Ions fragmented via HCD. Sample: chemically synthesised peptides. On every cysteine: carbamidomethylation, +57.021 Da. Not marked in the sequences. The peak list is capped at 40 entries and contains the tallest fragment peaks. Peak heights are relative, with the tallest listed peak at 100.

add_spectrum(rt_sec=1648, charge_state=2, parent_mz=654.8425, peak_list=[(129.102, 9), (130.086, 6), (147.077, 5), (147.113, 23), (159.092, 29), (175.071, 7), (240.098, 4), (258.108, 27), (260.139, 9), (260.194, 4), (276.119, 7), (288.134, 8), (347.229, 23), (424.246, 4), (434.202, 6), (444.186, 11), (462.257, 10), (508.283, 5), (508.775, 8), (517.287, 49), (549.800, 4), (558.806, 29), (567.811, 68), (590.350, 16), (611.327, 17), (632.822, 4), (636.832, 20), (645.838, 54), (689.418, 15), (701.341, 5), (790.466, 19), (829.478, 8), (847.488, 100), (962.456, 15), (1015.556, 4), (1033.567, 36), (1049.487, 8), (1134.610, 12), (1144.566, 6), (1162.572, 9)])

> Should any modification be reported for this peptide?
No, none to report.

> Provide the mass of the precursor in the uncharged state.
Neutral mass: 1307.670 Da; formula: (m/z − 1.00728) × 2.

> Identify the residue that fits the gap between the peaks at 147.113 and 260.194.
Gap: 113.081 | Match: leucine or isoleucine (L/I) | Residue mass: 113.084

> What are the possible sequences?
SSTWGTVKDSLK
Assignment confidence: very strong, 99%
Other contenders: none in contention

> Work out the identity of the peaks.
147.113 is y1, 260.194 is y2, 347.229 is y3, 462.257 is y4, 590.350 is y5, 689.418 is y6, 790.466 is y7, 847.488 is y8, 424.246 is y8++, 1033.567 is y9, 517.287 is y9++, 1134.610 is y10, 567.811 is y10++, 611.327 is y11++, 175.071 is b2, 276.119 is b3, 962.456 is b9, 1049.487 is b10, 1162.572 is b11, 129.102 is y1-H2O, 130.086 is y1-NH3, 829.478 is y8-H2O, 1015.556 is y9-H2O, 508.283 is y9-H2O++, 508.775 is y9-NH3++, 558.806 is y10-H2O++, 258.108 is b3-H2O, 444.186 is b4-H2O, 1144.566 is b11-H2O, 147.077 is a2, 645.838 is precursor-H2O++, 260.139 is int TW-CO, 288.134 is int TW, 159.092 is imm(W)

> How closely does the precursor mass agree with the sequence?
Calculation gives m/z 654.8433, hence an error of -1.3 ppm.

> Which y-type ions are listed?
y1, y2, y3, y4, y5, y6, y7, y8, y9, y10 and y11.